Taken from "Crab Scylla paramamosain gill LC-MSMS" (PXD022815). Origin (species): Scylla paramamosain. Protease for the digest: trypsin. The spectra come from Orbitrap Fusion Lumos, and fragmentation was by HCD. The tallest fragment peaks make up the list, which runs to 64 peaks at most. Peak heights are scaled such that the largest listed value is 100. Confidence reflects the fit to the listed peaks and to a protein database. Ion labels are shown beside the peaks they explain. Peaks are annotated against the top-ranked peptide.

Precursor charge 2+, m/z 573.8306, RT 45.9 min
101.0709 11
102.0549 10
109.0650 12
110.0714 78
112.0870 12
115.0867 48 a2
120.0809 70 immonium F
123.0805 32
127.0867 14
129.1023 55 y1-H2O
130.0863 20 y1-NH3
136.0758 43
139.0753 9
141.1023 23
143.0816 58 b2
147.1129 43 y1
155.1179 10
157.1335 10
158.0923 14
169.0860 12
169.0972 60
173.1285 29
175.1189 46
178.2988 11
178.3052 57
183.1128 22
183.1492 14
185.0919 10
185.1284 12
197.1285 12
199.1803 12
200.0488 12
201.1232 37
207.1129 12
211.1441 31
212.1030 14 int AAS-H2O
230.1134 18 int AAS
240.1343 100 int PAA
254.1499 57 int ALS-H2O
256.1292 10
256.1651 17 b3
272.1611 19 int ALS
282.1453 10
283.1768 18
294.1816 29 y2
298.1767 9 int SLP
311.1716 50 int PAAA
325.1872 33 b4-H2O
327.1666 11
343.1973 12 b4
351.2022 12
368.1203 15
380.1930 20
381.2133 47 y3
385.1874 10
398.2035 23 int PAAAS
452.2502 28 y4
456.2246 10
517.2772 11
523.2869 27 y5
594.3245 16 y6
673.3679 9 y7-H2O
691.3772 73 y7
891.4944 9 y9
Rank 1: AALSLPAAASFK - very strong, 99%
Chemical formula: C53H87N13O15; Theoretical neutral mass: 1145.6445 Da; Matched intensity: 53%; Backbone bonds with an ion: 10 of 11; From protein: Bifunctional purine biosynthesis protein ATIC (O3P69_017433, A0AAW0TWC8); Protein positions: 256-267; Taxon: Scylla paramamosain; Order not fixed by the main ion series: none